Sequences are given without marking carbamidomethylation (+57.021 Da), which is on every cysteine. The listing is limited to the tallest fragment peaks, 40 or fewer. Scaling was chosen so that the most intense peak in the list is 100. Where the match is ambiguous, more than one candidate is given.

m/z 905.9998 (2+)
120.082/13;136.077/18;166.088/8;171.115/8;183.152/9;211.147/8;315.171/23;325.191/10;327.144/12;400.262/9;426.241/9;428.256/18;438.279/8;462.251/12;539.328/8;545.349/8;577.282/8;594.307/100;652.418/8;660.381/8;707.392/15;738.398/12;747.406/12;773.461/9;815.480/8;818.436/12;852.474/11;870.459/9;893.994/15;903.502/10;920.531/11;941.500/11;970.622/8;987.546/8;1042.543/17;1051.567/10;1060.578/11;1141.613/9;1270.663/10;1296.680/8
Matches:
  LSNLLEVTAYIPGIGHN (99%)
Modified residues: none | Calculated monoisotopic mass: 1809.9625 Da | Intensity explained: 59% | Cleavage: one end was not made by the enzyme | Residues the ladder does not order: L1-N3, P12-I14, G15-N17
Matched peaks: 136.077 (imm. Y); 171.115 (int GI); 183.152 (int IP-CO); 211.147 (int IP); 315.171 (b3); 325.191 (int PGIG); 327.144 (y3); 400.262 (a4); 428.256 (b4); 462.251 (int PGIGH); 577.282 (y6-NH3); 594.307 (y6); 707.392 (y7); 870.459 (y8); 941.500 (y9); 1042.543 (y10); 1141.613 (y11); 1270.663 (y12)

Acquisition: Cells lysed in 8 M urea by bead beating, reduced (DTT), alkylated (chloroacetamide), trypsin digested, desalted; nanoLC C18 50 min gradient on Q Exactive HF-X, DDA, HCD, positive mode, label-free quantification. Sample details: material: bacterial cells; medium: meat simulation medium; time: exponential growth phase. Digested with trypsin. These are HCD spectra acquired on Q Exactive HF-X.